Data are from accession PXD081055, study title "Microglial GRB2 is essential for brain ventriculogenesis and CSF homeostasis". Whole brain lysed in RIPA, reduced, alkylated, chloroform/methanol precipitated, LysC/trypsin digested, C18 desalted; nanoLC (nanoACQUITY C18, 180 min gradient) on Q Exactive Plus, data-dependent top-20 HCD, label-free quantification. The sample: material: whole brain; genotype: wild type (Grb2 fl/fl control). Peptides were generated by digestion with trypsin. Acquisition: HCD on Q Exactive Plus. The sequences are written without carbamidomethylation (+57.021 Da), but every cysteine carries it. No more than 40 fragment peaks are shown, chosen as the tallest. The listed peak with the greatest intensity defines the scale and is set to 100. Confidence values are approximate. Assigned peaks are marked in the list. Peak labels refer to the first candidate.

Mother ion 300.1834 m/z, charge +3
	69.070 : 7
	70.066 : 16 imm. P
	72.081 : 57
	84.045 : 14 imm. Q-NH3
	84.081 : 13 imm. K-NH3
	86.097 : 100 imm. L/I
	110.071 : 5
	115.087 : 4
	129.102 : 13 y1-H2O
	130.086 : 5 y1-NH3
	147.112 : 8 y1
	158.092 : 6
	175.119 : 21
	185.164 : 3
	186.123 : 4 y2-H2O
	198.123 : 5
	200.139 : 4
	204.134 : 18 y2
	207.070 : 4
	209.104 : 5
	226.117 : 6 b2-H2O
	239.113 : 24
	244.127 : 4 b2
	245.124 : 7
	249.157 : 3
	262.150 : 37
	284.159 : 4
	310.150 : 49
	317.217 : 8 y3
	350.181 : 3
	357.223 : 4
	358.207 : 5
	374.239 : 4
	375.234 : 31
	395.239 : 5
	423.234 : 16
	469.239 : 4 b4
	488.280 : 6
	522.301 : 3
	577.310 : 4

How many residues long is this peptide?
8 residues long.

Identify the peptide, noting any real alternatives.
KDPQLLGK - high

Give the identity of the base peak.
m/z 86.097 is labelled imm. L/I, which refers to the immonium ion of leucine or isoleucine.